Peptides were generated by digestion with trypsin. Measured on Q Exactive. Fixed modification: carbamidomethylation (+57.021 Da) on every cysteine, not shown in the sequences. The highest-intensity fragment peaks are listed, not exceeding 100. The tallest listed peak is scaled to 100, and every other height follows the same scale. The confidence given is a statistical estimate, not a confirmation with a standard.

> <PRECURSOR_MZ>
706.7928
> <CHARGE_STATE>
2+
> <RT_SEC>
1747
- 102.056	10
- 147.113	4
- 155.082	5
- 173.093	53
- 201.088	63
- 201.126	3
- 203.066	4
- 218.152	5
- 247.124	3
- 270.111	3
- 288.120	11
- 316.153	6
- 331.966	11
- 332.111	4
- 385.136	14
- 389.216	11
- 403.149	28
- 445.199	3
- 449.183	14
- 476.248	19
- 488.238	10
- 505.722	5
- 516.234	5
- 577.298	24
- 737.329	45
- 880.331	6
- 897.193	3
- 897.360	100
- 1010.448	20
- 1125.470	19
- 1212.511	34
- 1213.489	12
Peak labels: 147.113 y_1 +K, 218.152 y_2 +A, 389.216 y_4 +GN, 476.248 y_5 +S, 577.298 y_6 +T, 737.329 y_7 +C, 897.360 y_8 +C, 449.183 y_8++, 1010.448 y_9 +I, 505.722 y_9++, 1125.470 y_10 +D, 1212.511 y_11 +S, 201.088 b_2 +AE, 288.120 b_3 +S, 403.149 b_4 +D, 516.234 b_5 +I, 201.126 y_2-NH3, 880.331 y_8-NH3, 270.111 b_3-H2O, 385.136 b_4-H2O, 173.093 a_2, 488.238 a_5, 203.066 internal SD, 316.153 internal SDI, 332.111 internal ESD, 102.056 imm(E)
Best candidate: AESDICCTSGNAK
Probability: 99%
Other candidates: -
PTMs: only the fixed ones; Molecular formula: C53H89N17O24S2; Theoretical neutral mass: 1411.5708 Da; Precursor error: +0.2 ppm; Matched intensity: 93%; Cleavages seen: 10 of 12; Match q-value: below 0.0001; Residues whose order the peaks leave open: A1-E2, G10-N11